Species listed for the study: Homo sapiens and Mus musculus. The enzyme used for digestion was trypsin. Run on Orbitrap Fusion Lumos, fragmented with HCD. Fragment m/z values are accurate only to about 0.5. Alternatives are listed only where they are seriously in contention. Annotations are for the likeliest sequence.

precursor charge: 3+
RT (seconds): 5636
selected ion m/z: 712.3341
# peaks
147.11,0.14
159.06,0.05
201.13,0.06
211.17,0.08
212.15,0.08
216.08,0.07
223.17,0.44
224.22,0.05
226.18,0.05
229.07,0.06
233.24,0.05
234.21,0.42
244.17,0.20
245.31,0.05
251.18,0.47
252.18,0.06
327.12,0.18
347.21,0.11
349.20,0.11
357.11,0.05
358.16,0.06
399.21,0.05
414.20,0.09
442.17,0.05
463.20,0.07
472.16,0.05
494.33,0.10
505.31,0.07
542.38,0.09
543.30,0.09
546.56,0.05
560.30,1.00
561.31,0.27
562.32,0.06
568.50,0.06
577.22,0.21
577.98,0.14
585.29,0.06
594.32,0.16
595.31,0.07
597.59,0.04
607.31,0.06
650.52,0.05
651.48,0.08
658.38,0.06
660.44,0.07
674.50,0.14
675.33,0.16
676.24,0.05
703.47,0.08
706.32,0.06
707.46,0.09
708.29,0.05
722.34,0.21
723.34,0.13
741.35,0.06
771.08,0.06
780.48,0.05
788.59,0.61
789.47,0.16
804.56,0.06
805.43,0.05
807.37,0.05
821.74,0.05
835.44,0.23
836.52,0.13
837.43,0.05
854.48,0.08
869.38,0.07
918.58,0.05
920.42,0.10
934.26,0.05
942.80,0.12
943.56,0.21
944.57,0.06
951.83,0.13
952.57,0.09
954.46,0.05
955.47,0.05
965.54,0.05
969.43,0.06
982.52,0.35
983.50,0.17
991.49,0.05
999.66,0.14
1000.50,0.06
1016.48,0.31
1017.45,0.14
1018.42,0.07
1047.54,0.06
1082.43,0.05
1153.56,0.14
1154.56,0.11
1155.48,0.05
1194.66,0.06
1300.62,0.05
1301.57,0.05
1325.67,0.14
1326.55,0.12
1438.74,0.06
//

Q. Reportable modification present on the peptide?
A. Yes. Mods: N-ethylmaleimide on C10.

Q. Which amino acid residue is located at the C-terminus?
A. Lysine [K].

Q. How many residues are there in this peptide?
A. Number of residues: 17.

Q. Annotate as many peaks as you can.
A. 147.11: y1, 234.21: y2, 349.20: y3, 463.20: y4, 560.30: y5, 675.33: y6, 1016.48: y8, 1153.56: y9, 577.22: y9^2+, 1300.62: y10, 707.46: y11^2+, 999.66: y16^2+, 251.18: b2, 494.33: b4, 607.31: b5, 722.34: b6, 835.44: b7, 982.52: b8, 674.50: b10^2+, 788.59: b12^2+, 951.83: b15^2+, 543.30: y5-NH3, 233.24: b2-H2O, 347.21: b3-H2O, 965.54: b8-NH3, 223.17: a2, 561.31: y5 isotope, 676.24: y6 isotope, 836.52: b7 isotope, 983.50: b8 isotope, 1017.45: y8 isotope, 1154.56: y9 isotope, 1301.57: y10 isotope

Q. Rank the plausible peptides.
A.
#1 HLNEIDLFHC(+125.05)IDPNDSK - confident, 99%